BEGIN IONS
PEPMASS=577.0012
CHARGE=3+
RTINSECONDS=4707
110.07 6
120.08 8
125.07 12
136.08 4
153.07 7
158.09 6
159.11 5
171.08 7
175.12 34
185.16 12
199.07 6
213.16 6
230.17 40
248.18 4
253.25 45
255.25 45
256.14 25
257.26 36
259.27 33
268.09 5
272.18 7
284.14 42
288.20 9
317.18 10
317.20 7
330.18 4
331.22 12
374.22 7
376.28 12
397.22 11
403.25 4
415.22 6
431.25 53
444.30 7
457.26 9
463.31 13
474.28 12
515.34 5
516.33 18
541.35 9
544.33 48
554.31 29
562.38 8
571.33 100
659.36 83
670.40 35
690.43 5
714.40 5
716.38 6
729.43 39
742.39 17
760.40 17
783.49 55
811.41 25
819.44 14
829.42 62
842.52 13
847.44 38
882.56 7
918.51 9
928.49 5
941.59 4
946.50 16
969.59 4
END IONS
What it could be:
- [+229.1629]-SGGLDTSVIVPWLR (99%)
Calculated mass: 1727.9773 Da | Mass error: +2.6 ppm | Protein's organism: Pisum sativum | Measured neutral mass: 1727.982 Da | Peptide ends: one end was not made by the enzyme | Residues the ladder does not order: none
Ions assigned: 175.12: y1 +R, 288.20: y2 +L, 474.28: y3 +W, 571.33: y4 +P, 670.40: y5 +V, 783.49: y6 +I, 882.56: y7 +V, 969.59: y8 +S, 317.20: b1 +[+229.1629]-S, 374.22: b2 +G, 431.25: b3 +G, 544.33: b4 +L, 659.36: b5 +D, 760.40: b6 +T, 847.44: b7 +S, 946.50: b8 +V, 158.09: y1-NH3, 457.26: y3-NH3, 554.31: y4-NH3, 742.39: b6-H2O, 829.42: b7-H2O, 928.49: b8-H2O, 403.25: a3, 516.33: a4, 819.44: a7, 918.51: a8, 185.16: internal VI-CO, 213.16: internal VI, 256.14: internal PW-CO, 284.14: internal PW, 397.22: internal PWL, 230.17: whole tag

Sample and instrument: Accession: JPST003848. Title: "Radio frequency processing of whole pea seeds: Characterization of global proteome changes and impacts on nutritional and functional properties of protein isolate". The biological source of the sample is Lathyrus oleraceus subsp. oleraceus. Conditions of this sample: material: seed protein isolate. Enzyme: trypsin. Run on Q Exactive.